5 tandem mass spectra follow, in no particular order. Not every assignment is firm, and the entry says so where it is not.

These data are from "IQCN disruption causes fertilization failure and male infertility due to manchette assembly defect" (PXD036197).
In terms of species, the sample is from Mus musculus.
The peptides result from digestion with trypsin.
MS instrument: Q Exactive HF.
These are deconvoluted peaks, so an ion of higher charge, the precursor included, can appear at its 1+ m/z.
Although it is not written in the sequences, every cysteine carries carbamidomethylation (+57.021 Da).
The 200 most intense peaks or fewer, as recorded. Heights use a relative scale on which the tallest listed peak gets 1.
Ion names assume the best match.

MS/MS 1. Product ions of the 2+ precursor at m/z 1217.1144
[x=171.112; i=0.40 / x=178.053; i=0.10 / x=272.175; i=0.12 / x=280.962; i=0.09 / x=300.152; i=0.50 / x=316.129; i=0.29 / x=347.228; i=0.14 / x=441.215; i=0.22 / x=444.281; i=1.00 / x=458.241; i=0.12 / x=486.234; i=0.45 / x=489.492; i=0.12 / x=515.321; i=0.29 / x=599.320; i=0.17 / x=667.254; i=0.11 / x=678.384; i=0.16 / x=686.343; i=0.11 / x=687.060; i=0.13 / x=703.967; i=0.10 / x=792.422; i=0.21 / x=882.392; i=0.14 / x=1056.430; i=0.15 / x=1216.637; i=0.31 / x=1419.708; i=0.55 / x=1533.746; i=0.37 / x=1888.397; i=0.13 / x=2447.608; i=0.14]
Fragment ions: y3 347.228, y4 444.281, b2 171.112, b3 300.152, b4 486.234, b5 599.320, a4 458.241, internal-EW 316.129
Rank 1: GLEWIGEINPNSSTINYTPSLK
How sure: strong
Error: -3.3 ppm; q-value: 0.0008; Species: Mus musculus; Order not shown by the fragments: G1-L2, G6-T18, S20-K22

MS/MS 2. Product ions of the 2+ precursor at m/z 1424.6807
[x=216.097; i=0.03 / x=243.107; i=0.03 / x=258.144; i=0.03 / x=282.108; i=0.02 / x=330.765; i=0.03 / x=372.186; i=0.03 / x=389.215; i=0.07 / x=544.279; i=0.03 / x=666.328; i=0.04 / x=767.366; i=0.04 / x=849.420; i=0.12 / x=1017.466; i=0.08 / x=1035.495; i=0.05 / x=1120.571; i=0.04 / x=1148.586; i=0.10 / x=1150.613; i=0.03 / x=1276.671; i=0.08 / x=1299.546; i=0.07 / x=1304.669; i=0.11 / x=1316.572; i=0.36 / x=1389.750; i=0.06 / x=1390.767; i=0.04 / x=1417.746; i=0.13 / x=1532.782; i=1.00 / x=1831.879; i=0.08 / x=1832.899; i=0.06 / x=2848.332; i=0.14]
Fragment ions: y3 389.215, y5 666.328, y6 767.366, y8 1017.466, y11 1316.572, b8 849.420, b9 1035.495, b10 1148.586, b12 1304.669, b13 1417.746, b14 1532.782, b17 1831.879, y2-NH3 258.144, y3-NH3 372.186, y11-NH3 1299.546, a12 1276.671, prec 2848.332, internal-TN 216.097, internal-NQ 243.107
Rank 1: (pyro)-QRPGQGLEWIGVIDPSDSYTNYNQK
How sure: strong
Error: +0.2 ppm; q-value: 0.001; Order not shown by the fragments: Q1-E8, G11-V12, P15-D17, S18-Y19, N21-Y22, N23-K25

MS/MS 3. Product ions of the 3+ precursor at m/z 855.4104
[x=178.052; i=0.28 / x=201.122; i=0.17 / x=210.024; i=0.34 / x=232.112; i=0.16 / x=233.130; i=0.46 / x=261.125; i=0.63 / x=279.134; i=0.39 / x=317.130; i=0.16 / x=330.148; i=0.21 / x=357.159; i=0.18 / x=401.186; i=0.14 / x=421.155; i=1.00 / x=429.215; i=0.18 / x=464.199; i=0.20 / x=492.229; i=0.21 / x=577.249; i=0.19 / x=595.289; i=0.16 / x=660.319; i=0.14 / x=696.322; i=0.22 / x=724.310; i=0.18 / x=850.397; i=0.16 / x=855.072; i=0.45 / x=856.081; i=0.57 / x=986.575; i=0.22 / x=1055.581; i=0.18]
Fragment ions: y6^2+ 330.148, y10 1055.581, b9^2+ 577.249
Rank 1: VDEVNWSHWNQNLGIINEDPGK
How sure: weak

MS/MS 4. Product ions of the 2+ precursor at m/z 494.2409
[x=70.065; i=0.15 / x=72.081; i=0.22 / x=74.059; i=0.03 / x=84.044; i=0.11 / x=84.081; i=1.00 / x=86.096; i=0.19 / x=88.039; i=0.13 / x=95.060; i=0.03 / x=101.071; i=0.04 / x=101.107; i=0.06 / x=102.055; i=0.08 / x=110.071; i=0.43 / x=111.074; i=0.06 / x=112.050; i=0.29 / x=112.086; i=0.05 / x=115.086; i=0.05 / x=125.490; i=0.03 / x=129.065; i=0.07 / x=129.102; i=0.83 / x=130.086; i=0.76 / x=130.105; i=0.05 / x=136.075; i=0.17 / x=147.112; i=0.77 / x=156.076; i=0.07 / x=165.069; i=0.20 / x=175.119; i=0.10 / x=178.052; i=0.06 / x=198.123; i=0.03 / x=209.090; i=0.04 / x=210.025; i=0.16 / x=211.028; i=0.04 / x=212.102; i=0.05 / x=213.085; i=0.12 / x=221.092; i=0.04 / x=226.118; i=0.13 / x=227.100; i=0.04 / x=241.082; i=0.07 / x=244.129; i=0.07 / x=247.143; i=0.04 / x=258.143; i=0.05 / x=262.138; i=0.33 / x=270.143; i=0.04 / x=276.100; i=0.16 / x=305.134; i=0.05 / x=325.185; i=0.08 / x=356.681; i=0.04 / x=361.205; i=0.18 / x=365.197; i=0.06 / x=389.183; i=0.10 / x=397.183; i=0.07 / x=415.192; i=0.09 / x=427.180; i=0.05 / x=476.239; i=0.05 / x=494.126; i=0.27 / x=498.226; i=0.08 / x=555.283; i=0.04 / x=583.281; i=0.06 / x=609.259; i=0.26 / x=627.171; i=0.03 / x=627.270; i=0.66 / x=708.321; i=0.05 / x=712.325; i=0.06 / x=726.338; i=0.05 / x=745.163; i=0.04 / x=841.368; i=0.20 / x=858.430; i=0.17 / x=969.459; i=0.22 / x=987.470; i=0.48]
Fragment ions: y1 147.112, y2 262.138, y3 361.205, y4 476.239, y6^2+ 365.197, y7 858.430, b3 415.192, b5 627.270, b6 726.338, b7 841.368, y1-H2O 129.102, y1-NH3 130.086, y2-H2O 244.129, y6-NH3^2+ 356.681, b2-H2O 241.082, b3-H2O 397.183, b5-H2O 609.259, b5-H2O^2+ 305.134, b6-H2O 708.321, a1 102.055, prec 987.470, internal-PD 213.085, internal-PDVD 427.180, internal-ERPD 498.226, immonium P 70.065, immonium V 72.081, immonium E-H2O 84.044, immonium K-NH3 84.081, immonium D 88.039, immonium K 101.107, immonium R-NH3 112.086, y1-H2O iso1 130.105
Rank 1: EERPDVDK
How sure: very strong
Error: +0.4 ppm; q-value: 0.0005; Species: Mus musculus; Order not shown by the fragments: none

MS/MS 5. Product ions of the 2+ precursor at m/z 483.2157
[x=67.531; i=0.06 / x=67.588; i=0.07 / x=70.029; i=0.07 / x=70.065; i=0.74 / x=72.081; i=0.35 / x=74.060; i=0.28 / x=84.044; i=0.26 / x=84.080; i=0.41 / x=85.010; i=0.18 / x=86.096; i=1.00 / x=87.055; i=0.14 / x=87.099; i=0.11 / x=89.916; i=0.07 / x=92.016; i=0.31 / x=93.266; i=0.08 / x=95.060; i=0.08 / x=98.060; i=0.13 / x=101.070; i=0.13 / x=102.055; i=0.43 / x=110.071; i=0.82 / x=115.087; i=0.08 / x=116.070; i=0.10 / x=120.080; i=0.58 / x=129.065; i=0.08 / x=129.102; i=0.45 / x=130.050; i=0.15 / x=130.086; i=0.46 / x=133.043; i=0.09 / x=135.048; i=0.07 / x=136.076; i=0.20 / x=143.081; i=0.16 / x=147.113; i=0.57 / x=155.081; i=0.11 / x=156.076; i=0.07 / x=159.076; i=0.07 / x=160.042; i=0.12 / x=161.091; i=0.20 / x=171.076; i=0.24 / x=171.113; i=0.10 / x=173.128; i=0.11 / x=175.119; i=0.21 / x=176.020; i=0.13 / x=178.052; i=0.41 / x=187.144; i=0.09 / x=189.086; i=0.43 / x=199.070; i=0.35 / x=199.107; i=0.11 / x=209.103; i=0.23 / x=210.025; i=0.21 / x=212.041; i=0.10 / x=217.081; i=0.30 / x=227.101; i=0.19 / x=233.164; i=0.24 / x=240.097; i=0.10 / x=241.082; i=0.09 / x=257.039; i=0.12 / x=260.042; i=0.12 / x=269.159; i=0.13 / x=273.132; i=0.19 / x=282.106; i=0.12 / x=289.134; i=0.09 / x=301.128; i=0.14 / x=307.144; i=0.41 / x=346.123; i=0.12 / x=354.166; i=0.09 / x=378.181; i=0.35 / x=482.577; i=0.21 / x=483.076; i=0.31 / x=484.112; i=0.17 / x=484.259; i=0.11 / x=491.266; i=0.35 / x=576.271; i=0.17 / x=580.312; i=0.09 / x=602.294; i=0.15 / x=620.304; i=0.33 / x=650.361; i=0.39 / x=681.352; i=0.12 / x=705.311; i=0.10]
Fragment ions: y1 147.113, y2 307.144, y3 378.181, y4 491.266, y5 620.304, b1 130.050, b2 217.081, b3 346.123, y1-H2O 129.102, y1-NH3 130.086, y2-H2O 289.134, y5-H2O 602.294, b2-H2O 199.070, a1 102.055, a2 189.086, immonium E-H2O 84.044, immonium K-NH3 84.080, immonium L/I 86.096, immonium C(cam) 133.043, immonium L/I iso1 87.099
Rank 1: (ac)-SSEELACK
How sure: very strong
Error: -0.3 ppm; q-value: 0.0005; Species: Mus musculus; Order not shown by the fragments: none